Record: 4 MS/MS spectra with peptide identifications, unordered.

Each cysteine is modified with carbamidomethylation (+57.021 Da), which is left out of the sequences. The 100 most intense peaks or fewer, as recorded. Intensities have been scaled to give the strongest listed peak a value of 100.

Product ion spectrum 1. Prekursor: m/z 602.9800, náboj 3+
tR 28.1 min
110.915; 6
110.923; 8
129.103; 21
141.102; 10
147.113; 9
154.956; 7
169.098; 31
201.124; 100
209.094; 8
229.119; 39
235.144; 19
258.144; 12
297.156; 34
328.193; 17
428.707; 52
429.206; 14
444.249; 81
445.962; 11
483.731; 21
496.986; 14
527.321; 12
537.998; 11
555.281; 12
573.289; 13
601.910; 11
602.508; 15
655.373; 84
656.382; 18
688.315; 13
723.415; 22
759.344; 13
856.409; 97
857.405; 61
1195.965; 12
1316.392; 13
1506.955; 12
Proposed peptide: [Carbamyl]-QRKAQPAQPADEPAEK (good)
Labelled peaks:
mz,ion
129.103,y(1)-H2O+
141.102,internal PA-CO
147.113,y(1)+
169.098,internal PA
258.144,y(2)-H2O+
297.156,internal AQP
428.707,y(8)++
429.206,y(8)++ iso1
444.249,y(4)+
483.731,y(9)-H2O++
555.281,y(5)-H2O+
573.289,y(5)+
655.373,b(5)+
688.315,y(6)+
759.344,y(7)+
856.409,y(8)+
857.405,y(8)+ iso1

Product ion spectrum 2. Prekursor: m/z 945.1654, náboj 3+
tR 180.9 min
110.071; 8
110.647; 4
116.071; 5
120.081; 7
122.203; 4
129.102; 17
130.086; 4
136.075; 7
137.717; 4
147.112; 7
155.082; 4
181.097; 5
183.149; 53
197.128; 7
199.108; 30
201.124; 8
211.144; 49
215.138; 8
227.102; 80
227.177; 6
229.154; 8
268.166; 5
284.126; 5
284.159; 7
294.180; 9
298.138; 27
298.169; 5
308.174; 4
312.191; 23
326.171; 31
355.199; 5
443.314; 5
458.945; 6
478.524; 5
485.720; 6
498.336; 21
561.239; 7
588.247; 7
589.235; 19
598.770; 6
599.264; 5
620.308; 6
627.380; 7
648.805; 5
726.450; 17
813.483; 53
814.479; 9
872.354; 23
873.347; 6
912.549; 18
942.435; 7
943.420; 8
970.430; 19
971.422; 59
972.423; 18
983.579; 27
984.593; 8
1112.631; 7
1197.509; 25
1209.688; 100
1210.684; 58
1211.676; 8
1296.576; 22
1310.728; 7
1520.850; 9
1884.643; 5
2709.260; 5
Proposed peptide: QPENHPEGVPEVPLTPEAVSVELRPL (good)
Labelled peaks:
mz,ion
110.071,H immonium
181.097,internal TP-H2O
197.128,internal VP
199.108,internal TP
211.144,y(2)-H2O+
215.138,internal LT
227.102,internal PE
229.154,y(2)+
284.126,internal PEG
294.180,internal PLT-H2O
298.138,internal PEA
312.191,internal PLT
326.171,internal VPE
485.720,b(9)-H2O++
498.336,y(4)+
588.247,b(5)-H2O+
589.235,b(5)-NH3+
598.770,b(11)-H2O++
599.264,b(11)-NH3++
627.380,y(5)+
648.805,b(12)-NH3++
726.450,y(6)+
813.483,y(7)+
814.479,y(7)+ iso1
872.354,b(8)-NH3+
912.549,y(8)+
970.430,b(9)-H2O+
971.422,b(9)-NH3+
972.423,b(9)-NH3+ iso1
983.579,y(9)+
1112.631,y(10)+
1197.509,b(11)-NH3+
1209.688,y(11)+
1210.684,y(11)+ iso1
1296.576,b(12)-NH3+
1310.728,y(12)+
1520.850,y(14)+

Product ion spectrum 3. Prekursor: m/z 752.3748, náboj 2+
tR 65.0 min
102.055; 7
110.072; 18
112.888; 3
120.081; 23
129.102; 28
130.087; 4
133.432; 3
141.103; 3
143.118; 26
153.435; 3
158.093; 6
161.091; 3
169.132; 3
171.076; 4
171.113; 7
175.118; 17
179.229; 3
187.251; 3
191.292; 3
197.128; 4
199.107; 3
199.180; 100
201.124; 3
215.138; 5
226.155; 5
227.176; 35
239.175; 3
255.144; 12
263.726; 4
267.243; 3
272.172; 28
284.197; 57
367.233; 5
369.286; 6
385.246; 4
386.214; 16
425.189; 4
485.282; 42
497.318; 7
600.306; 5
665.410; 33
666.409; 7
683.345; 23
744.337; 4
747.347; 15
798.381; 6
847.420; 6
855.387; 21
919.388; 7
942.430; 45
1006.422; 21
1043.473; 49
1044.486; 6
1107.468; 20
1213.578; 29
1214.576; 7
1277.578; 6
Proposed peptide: LIGLTSGDM[Oxidation]DVNPR (firm)
Labelled peaks:
mz,ion
143.118,internal IG-CO
158.093,y(1)-NH3+
171.113,internal IG
175.118,y(1)+
197.128,internal LT-H2O
199.180,a(2)+
215.138,internal LT
227.176,b(2)+
255.144,y(2)-NH3+
272.172,y(2)+
284.197,b(3)+
385.246,internal IGLT
386.214,y(3)+
485.282,y(4)+
600.306,y(5)+
683.345,y(6)-CH4SO+
747.347,y(6)+
919.388,y(8)+
942.430,y(9)-CH4SO+
1006.422,y(9)+
1043.473,y(10)-CH4SO+
1044.486,y(10)-CH4SO+ iso1
1107.468,y(10)+
1213.578,y(12)-CH4SO+
1214.576,y(12)-CH4SO+ iso1
1277.578,y(12)+

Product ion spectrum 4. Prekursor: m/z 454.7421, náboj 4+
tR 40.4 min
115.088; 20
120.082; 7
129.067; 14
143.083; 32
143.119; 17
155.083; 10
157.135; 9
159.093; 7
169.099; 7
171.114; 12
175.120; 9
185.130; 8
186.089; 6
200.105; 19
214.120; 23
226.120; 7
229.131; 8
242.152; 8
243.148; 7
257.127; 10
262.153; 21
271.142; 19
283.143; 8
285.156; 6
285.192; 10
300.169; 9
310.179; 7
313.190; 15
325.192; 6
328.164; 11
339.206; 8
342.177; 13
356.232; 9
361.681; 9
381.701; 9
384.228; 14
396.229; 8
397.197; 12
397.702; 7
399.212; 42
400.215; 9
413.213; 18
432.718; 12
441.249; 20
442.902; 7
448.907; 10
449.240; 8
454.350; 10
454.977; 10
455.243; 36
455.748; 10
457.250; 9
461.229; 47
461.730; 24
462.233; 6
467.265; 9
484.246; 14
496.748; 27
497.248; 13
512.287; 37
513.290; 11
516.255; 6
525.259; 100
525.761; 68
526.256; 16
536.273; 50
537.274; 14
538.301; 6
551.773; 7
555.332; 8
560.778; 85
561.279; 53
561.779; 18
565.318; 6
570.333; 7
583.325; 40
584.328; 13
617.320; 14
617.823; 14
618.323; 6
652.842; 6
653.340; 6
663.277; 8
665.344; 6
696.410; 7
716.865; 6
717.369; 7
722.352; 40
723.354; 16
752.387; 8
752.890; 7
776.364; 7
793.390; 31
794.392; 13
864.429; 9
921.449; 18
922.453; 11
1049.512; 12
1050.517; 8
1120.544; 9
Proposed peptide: AAAVAGAALAGAGAAWHHSR (firm)
Labelled peaks:
mz,ion
115.088,a(2)+
129.067,internal AG
143.083,b(2)+
143.119,internal AV-CO
157.135,internal AL-CO
159.093,W immonium
171.114,internal AV
175.120,y(1)+
185.130,internal AL
186.089,internal GAG
200.105,internal AGA
214.120,b(3)+
242.152,internal AAV
257.127,internal AGAG
262.153,y(2)+
271.142,internal AGAA
285.192,a(4)+
313.190,b(4)+
356.232,a(5)+
361.681,y(5)++
384.228,b(5)+
397.197,y(6)++
397.702,y(6)++ iso1
399.212,y(3)+
400.215,y(3)+ iso1
432.718,y(7)++
441.249,b(6)+
461.229,y(8)++
461.730,y(8)++ iso1
462.233,y(8)++ iso2
496.748,y(9)++
497.248,y(9)++ iso1
512.287,b(7)+
513.290,b(7)+ iso1
516.255,y(10)-H2O++
525.259,y(10)++
525.761,y(10)++ iso1
536.273,y(4)+
537.274,y(4)+ iso1
551.773,y(11)-H2O++
555.332,a(8)+
560.778,y(11)++
561.279,y(11)++ iso1
561.779,y(11)++ iso2
565.318,b(8)-H2O+
583.325,b(8)+
584.328,b(8)+ iso1
617.320,y(12)++
617.823,y(12)++ iso1
618.323,y(12)++ iso2
652.842,y(13)++
653.340,y(13)++ iso1
696.410,b(9)+
716.865,y(15)++
717.369,y(15)++ iso1
722.352,y(5)+
723.354,y(5)+ iso1
752.387,y(16)++
752.890,y(16)++ iso1
776.364,y(6)-NH3+
793.390,y(6)+
794.392,y(6)+ iso1
864.429,y(7)+
921.449,y(8)+
922.453,y(8)+ iso1
1049.512,y(10)+
1050.517,y(10)+ iso1
1120.544,y(11)+

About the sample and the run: The sample was prepared from Homo sapiens. Fragmentation | HCD.